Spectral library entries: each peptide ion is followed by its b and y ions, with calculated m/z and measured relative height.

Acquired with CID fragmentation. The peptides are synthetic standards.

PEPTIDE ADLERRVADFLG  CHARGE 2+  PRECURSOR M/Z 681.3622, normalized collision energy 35
300.155 70 b3
371.204 30 b6^2+
420.738 260 b7^2+
456.257 30 b8^2+
467.267 270 y8^2+
513.770 839 b9^2+
585.299 20 b5
587.304 50 b10^2+
588.330 999 y10^2+
621.324 60 y6
643.846 90 b11^2+
645.844 20 y11^2+
777.425 20 y7

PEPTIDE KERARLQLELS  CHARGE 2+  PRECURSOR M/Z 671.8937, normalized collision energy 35
219.134 20 y2
258.145 30 b2
377.738 40 b6^2+
414.246 10 b3
441.767 80 b7^2+
465.274 30 y8^2+
485.283 50 b4
498.309 70 b8^2+
543.325 270 y9^2+
562.830 589 b9^2+
589.319 80 y5
607.846 130 y10^2+
619.372 999 b10^2+
641.384 350 b5
702.403 20 y6
754.468 20 b6
858.504 40 y7
882.527 40 b7
929.541 70 y8
995.611 30 b8
1085.643 30 y9
1124.653 40 b9
1214.685 60 y10

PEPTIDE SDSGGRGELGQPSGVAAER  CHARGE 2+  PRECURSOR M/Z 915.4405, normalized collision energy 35
746.306 30 b8
770.895 10 y16^2+
786.410 80 y8
814.411 999 y17^2+
971.490 30 y10
1044.470 40 b11
1084.575 50 y11
1270.639 40 y13
1655.762 30 b18

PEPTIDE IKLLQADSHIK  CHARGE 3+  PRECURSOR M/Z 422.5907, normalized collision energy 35
147.113 30 y1
199.132 60 y3^2+
234.681 20 b4^2+
242.186 190 b2
260.197 50 y2
298.710 70 b5^2+
300.161 50 y5^2+
334.229 20 b6^2+
335.680 100 y6^2+
355.270 60 b3
391.742 60 b7^2+
397.256 20 y3
399.709 70 y7^2+
456.251 120 y8^2+
468.354 30 b4
484.288 120 y4
503.788 250 b9^2+
512.793 999 y9^2+
560.330 80 b10^2+
576.840 390 y10^2+
596.413 30 b5
599.315 170 y5
670.352 290 y6
782.477 50 b7
798.410 70 y7

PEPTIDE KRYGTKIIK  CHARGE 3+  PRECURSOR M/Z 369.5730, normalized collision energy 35
147.113 136 y1
373.281 45 y3
424.261 182 b7^2+
480.803 999 b8^2+
489.808 590 y8^2+

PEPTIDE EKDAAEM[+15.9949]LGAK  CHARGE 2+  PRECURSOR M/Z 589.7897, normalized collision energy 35
218.150 55 y2
258.145 100 b2
268.149 33 y5^2+
275.171 100 y3
322.648 22 b6^2+
332.670 22 y6^2+
368.189 22 y7^2+
373.172 133 b3
388.255 133 y4
396.166 44 b7^2+
403.707 33 y8^2+
444.209 122 b4
452.708 33 b8^2+
461.221 78 y9^2+
481.218 122 b9^2+
515.246 100 b5
516.737 67 b10^2+
525.268 389 y10^2+
535.291 377 y5
644.289 100 b6
664.333 422 y6
735.371 511 y7
791.324 33 b7
806.408 377 y8
904.408 55 b8
921.435 999 y9
961.430 55 b9
1032.467 144 b10
1049.530 22 y10

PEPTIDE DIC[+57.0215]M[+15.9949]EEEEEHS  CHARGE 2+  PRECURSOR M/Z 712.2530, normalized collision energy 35
229.118 10 b2
243.109 20 y2
372.151 30 y3
389.149 40 b3
501.194 80 y4
536.184 30 b4
598.198 999 y9^2+
630.237 100 y5
654.740 120 y10^2+
659.732 110 b10^2+
665.227 60 b5
759.279 80 y6
794.270 50 b6
888.322 90 y7
923.312 80 b7
1035.357 140 y8
1052.355 40 b8
1181.397 40 b9
1195.388 90 y9

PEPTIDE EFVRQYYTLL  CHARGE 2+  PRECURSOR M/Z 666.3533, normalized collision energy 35
245.186 143 y2
277.118 14 b2
346.234 86 y3
493.740 29 b7^2+
509.297 128 y4
528.298 43 y8^2+
532.288 57 b4
544.264 671 b8^2+
600.806 614 b9^2+
601.832 999 y9^2+
800.419 29 y6
823.410 185 b6
956.520 43 y7
986.473 300 b7
1055.588 29 y8
1087.521 371 b8
1200.605 43 b9

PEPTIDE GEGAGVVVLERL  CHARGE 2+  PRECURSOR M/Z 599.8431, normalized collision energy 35
187.071 20 b2
244.093 40 b3
288.203 110 y2
315.130 60 b4
372.151 30 b5
414.271 10 y7^2+
417.246 230 y3
442.782 10 y8^2+
471.220 200 b6
478.300 40 y9^2+
506.811 70 y10^2+
530.330 400 y4
534.296 979 b11^2+
570.288 170 b7
571.332 170 y11^2+
629.398 579 y5
669.357 200 b8
728.466 999 y6
782.441 170 b9
827.535 110 y7
884.556 330 y8
911.483 100 b10
955.594 30 y9
1012.615 70 y10